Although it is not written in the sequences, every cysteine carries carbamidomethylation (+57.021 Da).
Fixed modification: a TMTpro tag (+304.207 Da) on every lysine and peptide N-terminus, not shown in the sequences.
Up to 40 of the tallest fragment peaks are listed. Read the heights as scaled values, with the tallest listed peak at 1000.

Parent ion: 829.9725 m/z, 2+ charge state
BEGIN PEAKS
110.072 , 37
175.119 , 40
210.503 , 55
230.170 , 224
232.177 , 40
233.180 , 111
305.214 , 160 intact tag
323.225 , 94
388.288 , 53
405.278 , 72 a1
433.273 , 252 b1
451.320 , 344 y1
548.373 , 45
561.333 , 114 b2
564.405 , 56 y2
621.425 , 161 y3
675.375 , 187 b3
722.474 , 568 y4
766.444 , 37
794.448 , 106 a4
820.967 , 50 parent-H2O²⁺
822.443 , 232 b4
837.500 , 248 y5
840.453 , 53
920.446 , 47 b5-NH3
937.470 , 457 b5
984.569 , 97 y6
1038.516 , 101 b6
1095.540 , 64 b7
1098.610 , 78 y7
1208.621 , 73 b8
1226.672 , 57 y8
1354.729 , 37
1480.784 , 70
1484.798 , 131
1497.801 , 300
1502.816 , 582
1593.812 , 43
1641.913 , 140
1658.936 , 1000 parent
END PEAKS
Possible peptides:
1. QQNFN[Deamidated]TGIK (99%)
Elemental formula: C61[13C]14H121N15[15N]4O22 | Matched intensity: 68% | Bond coverage: 8 of 8 | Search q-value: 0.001 | Species: Python bivittatus

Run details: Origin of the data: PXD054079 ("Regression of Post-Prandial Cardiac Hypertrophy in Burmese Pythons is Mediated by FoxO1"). In terms of species, the sample is from Python bivittatus. Sample details: material: heart ventricle tissue; mixed: pooled feeding timepoints (TMT multiplex). Proteins were proteolysed with trypsin. Acquisition was done on Q Exactive HF-X. Charge deconvolution was applied to those fragments whose charge was readable.